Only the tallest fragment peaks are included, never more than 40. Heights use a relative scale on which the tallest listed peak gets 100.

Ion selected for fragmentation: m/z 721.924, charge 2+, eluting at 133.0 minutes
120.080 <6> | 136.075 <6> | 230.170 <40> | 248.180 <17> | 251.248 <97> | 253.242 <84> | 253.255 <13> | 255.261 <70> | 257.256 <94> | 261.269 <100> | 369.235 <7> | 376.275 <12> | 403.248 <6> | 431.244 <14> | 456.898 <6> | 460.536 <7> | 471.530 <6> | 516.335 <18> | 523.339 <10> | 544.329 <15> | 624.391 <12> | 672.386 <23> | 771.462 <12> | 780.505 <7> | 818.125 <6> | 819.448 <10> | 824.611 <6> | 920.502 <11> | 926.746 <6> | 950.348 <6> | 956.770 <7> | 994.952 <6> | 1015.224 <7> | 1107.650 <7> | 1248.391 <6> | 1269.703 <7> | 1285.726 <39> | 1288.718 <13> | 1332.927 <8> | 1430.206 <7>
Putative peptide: [TMT6plex]-SNLQFTFK[TMT6plex] - 99%
Modifications: a TMT 6/10/11-plex tag on the N-terminus and a TMT 6/10/11-plex tag on K8
Matched intensity: 23%
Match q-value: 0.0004
Measured neutral mass: 1441.833 Da
Stretches of unproven order: S1-N2
Ions assigned: 376.275 -> y1, 523.339 -> y2, 624.391 -> y3, 771.462 -> y4, 431.244 -> b2, 544.329 -> b3, 672.386 -> b4, 819.448 -> b5, 920.502 -> b6, 403.248 -> a2, 516.335 -> a3, 120.080 -> imm(F), 230.170 -> intact tag

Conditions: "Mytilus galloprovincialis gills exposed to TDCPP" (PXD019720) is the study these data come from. The sample is from Mytilus galloprovincialis. The sample: run type: fraction series; material: gills; mixed conditions: control, solvent control (acetone) and TDCPP 10 µg/L at 7 and 28 days; extract: high pH reversed-phase peptide fraction; fraction: fraction 8. Digest: trypsin. Spectra from LTQ Orbitrap Elite.